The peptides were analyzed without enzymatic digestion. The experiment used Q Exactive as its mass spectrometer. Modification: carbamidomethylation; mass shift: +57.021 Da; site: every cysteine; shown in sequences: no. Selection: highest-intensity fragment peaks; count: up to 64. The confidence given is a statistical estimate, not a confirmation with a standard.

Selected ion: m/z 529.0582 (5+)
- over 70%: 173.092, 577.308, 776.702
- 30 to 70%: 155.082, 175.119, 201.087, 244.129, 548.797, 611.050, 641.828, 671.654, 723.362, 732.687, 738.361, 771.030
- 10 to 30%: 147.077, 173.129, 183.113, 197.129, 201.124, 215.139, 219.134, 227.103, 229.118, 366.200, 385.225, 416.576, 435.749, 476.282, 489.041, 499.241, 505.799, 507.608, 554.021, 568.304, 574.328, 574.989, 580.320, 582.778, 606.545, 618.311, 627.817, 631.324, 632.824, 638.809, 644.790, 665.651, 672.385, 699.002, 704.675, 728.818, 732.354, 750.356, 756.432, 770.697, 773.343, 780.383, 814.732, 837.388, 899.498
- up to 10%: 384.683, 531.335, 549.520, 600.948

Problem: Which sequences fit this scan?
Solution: AELDTVCRHNYEGPETHTSLRR [99%]

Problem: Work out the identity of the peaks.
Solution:
577.308: y10²⁺
173.092: a2
776.702: y19³⁺
201.087: b2
738.361: y18³⁺
641.828: y11²⁺
671.654: y16³⁺
155.082: int GP
175.119: y1
723.362: y12²⁺
548.797: y9²⁺
435.749: y7²⁺
704.675: y17³⁺
201.124: int TV
173.129: int TV-CO
632.824: y11-H2O²⁺
780.383: y13²⁺
229.118: int LD
773.343: b13²⁺
385.225: y6²⁺
366.200: y9³⁺
489.041: y20⁵⁺
618.311: y15³⁺
227.103: int PE
568.304: y10-H2O²⁺
183.113: int TV-H2O
531.335: y4